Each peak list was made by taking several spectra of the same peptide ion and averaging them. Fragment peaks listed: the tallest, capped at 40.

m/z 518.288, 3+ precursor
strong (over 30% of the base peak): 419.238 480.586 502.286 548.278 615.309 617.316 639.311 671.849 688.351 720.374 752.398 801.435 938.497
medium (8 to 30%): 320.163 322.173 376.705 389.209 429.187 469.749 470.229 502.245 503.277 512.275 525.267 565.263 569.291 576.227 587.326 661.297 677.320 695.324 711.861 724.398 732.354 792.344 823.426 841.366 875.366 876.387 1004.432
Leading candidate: IPLYQHIAN[Deamidated]LAGNK
Reliability: good
Chemical formula: C71H113N19O20
Theoretical neutral mass: 1551.8409 Da
Matched intensity: 66%
Assignments:
b(6)^2+ 376.705
y(4) 389.209
internal YQH 429.187
y(9)^2+ 469.749
y(13)^3+ 480.586
y(5) 502.286
p-H2O^3+ 512.275
y(10)-NH3^2+ 525.267
y(11)^2+ 615.309
y(6) 617.316
internal PLYQH 639.311
y(12)^2+ 671.849
y(7) 688.351
y(13)-NH3^2+ 711.861
y(13)^2+ 720.374
a(6) 724.398
b(6) 752.398
y(8) 801.435
y(9) 938.497

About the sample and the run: Sample species: Zea mays. Fragmentation technique: CID.